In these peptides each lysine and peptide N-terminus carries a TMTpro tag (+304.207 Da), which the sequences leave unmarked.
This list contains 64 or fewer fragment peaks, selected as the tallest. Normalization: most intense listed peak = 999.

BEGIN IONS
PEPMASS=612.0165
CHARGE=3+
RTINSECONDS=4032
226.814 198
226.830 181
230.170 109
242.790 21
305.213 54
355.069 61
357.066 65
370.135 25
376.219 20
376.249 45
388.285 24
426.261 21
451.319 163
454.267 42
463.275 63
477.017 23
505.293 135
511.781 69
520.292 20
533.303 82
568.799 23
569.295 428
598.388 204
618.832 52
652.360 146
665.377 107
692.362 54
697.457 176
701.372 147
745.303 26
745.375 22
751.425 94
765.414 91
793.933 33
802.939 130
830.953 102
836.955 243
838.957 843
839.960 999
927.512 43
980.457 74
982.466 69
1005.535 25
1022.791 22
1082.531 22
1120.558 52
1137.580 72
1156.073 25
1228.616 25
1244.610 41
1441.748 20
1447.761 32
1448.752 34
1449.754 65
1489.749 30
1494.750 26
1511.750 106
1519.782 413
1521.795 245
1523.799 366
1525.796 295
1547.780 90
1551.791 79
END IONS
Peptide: AEFVRDDVFK
Probability correct: 99%
Other possibilities: nothing close
Modified residues: only the fixed ones
Elemental formula: C72[13C]14H134N16[15N]4O23
Intensity explained: 27%
Bonds covered: 9 of 9
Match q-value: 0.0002
Precursor neutral mass: 1833.028 Da
Order not shown by the fragments: none
Peak assignments: {"whole tag": 305.213, "b1": 376.249, "y1": 451.319, "b5++": 454.267, "b2": 505.293, "b6++": 511.781, "y6-H2O++": 533.303, "b7++": 569.295, "y2": 598.388, "b8++": 618.832, "b3": 652.360, "y8++": 665.377, "b9++": 692.362, "y3": 697.457, "b4": 751.425, "y5": 927.512, "b6-NH3": 1005.535, "b7-NH3": 1120.558, "b7": 1137.580, "y9-NH3": 1441.748}

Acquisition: Cleaved with trypsin. The mass spectrometer was Orbitrap Fusion Lumos.